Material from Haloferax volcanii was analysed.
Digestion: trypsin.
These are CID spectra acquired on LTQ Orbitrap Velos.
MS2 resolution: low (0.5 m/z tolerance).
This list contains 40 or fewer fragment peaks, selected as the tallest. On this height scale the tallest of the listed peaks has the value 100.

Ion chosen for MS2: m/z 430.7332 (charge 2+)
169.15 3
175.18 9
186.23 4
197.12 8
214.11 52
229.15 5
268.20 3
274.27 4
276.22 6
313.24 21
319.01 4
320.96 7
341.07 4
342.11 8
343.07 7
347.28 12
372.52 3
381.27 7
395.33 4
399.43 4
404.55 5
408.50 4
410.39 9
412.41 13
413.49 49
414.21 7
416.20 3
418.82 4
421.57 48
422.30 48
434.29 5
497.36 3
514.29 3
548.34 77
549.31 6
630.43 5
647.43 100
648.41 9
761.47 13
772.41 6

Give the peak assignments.
175.18 = y1 | 276.22 = y2 | 347.28 = y3 | 434.29 = y4 | 548.34 = y5 | 647.43 = y6 | 761.47 = y7 | 381.27 = y7²⁺ | 214.11 = b2 | 313.24 = b3 | 514.29 = b5 | 416.20 = y4-H2O | 630.43 = y6-NH3 | 197.12 = b2-NH3 | 410.39 = b4-NH3 | 497.36 = b5-NH3 | 186.23 = a2 | 421.57 = precursor-H2O²⁺ | 549.31 = y5 13C | 648.41 = y6 13C

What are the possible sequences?
* VNVNSATR, probability 99%

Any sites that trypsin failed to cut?
Zero missed sites.